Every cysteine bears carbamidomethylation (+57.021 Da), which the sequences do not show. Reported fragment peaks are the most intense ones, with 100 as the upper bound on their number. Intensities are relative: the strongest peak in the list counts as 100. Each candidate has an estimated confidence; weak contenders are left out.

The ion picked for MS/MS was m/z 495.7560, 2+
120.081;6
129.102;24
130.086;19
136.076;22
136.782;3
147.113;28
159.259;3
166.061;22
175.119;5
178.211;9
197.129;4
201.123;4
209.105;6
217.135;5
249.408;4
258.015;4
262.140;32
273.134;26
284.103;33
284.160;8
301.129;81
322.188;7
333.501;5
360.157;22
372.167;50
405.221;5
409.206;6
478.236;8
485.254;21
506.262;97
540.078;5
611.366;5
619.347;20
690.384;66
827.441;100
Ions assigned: y1 at 147.113, y2 at 262.140, y3 at 409.206, y4 at 506.262, y5 at 619.347, y6 at 690.384, y7 at 827.441, b2 at 301.129, b3 at 372.167, b4 at 485.254, y1-H2O at 129.102, y1-NH3 at 130.086, y7-H2O++ at 405.221, a2 at 273.134, int. HA at 209.105, int. HAL at 322.188, int. PFD at 360.157, F immonium at 120.081, Y immonium at 136.076
What it could be:
1. YHALPFDK, probability 0.99
Precursor error: +0.4 ppm
Cleavages seen: 7 of 7
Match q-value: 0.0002
Neutral mass: 989.497 Da

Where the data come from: The study covers Spodoptera frugiperda and Trichoplusia ni. Experimental condition: strain: High Five; material: cells; extract: tryptic peptides, high pH reversed-phase prefractionated; method: MaxQuant Andromeda peak list, HCD FTMS. Proteins were digested with trypsin. Fragment m/z values are singly charged equivalents where a charge could be assigned, and as recorded otherwise.